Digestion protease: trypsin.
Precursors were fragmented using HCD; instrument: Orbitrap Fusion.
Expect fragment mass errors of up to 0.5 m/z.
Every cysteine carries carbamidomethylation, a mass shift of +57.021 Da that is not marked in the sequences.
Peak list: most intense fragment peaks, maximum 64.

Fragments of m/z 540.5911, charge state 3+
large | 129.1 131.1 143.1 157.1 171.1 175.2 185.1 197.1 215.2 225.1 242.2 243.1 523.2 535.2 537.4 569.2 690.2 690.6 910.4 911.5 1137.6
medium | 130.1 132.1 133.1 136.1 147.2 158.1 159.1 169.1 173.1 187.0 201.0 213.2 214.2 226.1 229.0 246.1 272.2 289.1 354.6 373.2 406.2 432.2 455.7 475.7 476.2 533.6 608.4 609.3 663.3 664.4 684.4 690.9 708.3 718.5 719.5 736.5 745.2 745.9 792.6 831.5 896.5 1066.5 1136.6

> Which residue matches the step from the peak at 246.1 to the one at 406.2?
A difference of 160.1 is observed; it matches cysteine (C) with carbamidomethylation, residue mass 160.0.

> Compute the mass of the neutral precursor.
Computed: 1618.751 Da. Method: (m/z − 1.00728) × 3.

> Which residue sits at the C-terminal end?
Arginine, symbol R.

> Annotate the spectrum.
175.2: y1+; 246.1: y2+; 406.2: y3+; 535.2: y4+; 663.3: y5+; 792.6: y6+; 432.2: y7++; 476.2: y8++; 533.6: y9++; 1136.6: y10+; 569.2: y10++; 690.2: y12++; 242.2: b2+; 157.1: y1-H2O+; 225.1: b2-NH3+; 537.4: b5-H2O+

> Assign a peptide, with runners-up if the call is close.
1) LQLEADSAEKECAR (confidence 0.99)

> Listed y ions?
y1, y2, y3, y4, y5, y6, y7, y8, y9, y10 and y12.

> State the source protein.
IFT81 calponin homology domain-containing protein (AB1Y20_018309, A0AB34JN06), residues 545 to 558.

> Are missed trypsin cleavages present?
1 skipped, after K10.

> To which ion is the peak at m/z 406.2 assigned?
m/z: 406.2 | Ion: y3+ | Description: the last 3 residues (CAR), charge 1+